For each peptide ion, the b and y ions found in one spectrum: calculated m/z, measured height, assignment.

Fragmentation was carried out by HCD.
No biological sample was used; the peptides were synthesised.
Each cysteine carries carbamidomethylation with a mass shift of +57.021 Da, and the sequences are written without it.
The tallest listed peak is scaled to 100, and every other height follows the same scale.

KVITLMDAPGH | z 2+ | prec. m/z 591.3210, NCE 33
156.077 88 y1
213.098 13 y2
228.171 11 b2
310.151 100 y3
341.255 10 b3
381.188 24 y4
442.302 3 b4
496.215 11 y5
555.386 4 b5
627.255 11 y6
686.427 2 b6
740.340 7 y7
801.454 3 b7
841.387 12 y8
872.491 3 b8
954.471 12 y9
1026.565 2 b10
1053.540 3 y10

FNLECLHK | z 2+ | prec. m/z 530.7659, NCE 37
147.113 20 y1
262.119 100 b2
279.147 3 y4(2+)
284.172 89 y2
375.203 7 b3
397.256 19 y3
400.210 5 y6(2+)
457.232 5 y7(2+)
557.286 45 y4
686.329 60 y5
799.413 63 y6
913.456 29 y7

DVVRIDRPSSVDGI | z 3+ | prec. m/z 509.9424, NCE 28
132.102 10 y1
189.123 10 y2
215.103 2 b2
304.150 2 y3
427.746 1 b7(2+)
563.304 12 b10(2+)
612.838 24 b11(2+)
657.362 4 y12(2+)
670.352 56 b12(2+)
698.383 16 b6
698.863 100 b13(2+)

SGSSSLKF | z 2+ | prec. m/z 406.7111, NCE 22
145.061 78 b2
166.086 100 y1
232.093 32 b3
291.168 2 y5(2+)
294.181 32 y2
319.125 6 b4
324.172 8 b7(2+)
334.684 23 y6(2+)
363.195 5 y7(2+)
406.157 1 b5
407.265 16 y3
494.297 45 y4
519.241 15 b6
581.329 56 y5
647.336 19 b7
668.361 92 y6
725.383 36 y7

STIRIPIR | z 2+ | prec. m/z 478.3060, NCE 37
175.119 100 y1
189.087 12 b2
229.640 2 b4(2+)
286.182 4 b5(2+)
288.203 6 y2
327.724 3 y5(2+)
334.708 3 b6(2+)
384.266 4 y6(2+)
385.256 28 y3
458.272 20 b4
498.340 22 y4
571.356 19 b5
668.409 2 b6
781.493 12 b7

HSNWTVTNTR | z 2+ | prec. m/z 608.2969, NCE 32
175.119 15 y1
225.098 74 b2
276.167 3 y2
339.141 13 b3
390.210 4 y3
491.257 17 y4
496.251 1 y8(2+)
521.241 1 b9(2+)
525.220 7 b4
590.326 18 y5
626.268 3 b5
691.373 41 y6
725.337 4 b6
826.384 1 b7
877.453 41 y7
940.427 1 b8
991.496 85 y8
1078.528 100 y9

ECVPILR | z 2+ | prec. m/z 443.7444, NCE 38
175.119 28 y1
249.674 14 y4(2+)
288.203 14 y2
290.081 16 b2
401.287 12 y3
498.340 100 y4
597.408 19 y5
757.439 3 y6

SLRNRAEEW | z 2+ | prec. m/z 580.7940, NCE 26
201.123 6 b2
205.097 32 y1
314.188 10 b5(2+)
334.140 6 y2
349.706 6 b6(2+)
357.224 8 b3
414.228 51 b7(2+)
478.749 100 b8(2+)
480.736 5 y7(2+)
534.219 3 y4
537.278 4 y8(2+)
627.369 4 b5
690.321 4 y5
804.363 11 y6

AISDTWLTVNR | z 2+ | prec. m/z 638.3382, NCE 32
175.119 7 y1
185.128 30 b2
272.160 4 b3
289.162 8 y2
387.187 3 b4
388.230 11 y3
445.248 1 y7(2+)
488.235 5 b5
489.278 43 y4
602.362 51 y5
674.314 3 b6
788.441 43 y6
889.489 29 y7
1004.516 19 y8
1091.548 100 y9

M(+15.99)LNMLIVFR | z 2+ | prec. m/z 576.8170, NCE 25
175.119 13 y1
261.127 56 b2
322.187 33 y2
375.170 28 b3
421.256 41 y3
506.210 15 b4
534.340 39 y4
619.294 11 b5
647.424 42 y5
732.378 6 b6
778.464 48 y6
892.507 100 y7
1005.591 13 y8

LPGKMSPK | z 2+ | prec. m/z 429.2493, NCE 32
147.113 3 y1
211.144 2 b2
244.166 6 y2
324.181 2 y6(2+)
331.198 5 y3
372.707 100 y7(2+)
462.238 4 y4
590.333 4 y5
647.354 27 y6
744.407 25 y7

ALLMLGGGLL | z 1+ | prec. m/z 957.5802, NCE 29
185.128 16 b2
245.186 8 y2
298.213 100 b3
302.207 2 y3
359.229 2 y4
416.250 8 y5
429.253 64 b4
542.337 20 b5
599.359 10 b6
656.380 16 b7
660.375 13 y7
713.401 57 b8
773.459 5 y8
826.486 21 b9

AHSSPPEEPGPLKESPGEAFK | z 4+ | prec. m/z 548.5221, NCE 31
147.113 8 y1
209.103 7 b2
240.614 8 b5(2+)
289.140 11 b6(2+)
294.181 8 y2
296.135 4 b3
324.671 11 y6(2+)
353.661 6 b7(2+)
365.218 14 y3
368.187 1 y7(2+)
383.167 15 b4
401.552 2 y11(3+)
418.183 4 b8(2+)
452.910 43 y13(3+)
480.220 29 b5
496.756 6 y9(2+)
551.282 5 y5
553.298 2 y10(2+)
577.273 1 b6
601.824 19 y11(2+)
630.335 29 y12(2+)
648.335 17 y6
678.862 100 y13(2+)
706.315 26 b7
735.367 13 y7
743.383 4 y14(2+)
807.904 3 y15(2+)
835.358 13 b8
856.430 3 y16(2+)
864.410 10 y8
992.505 8 y9
1105.589 1 y10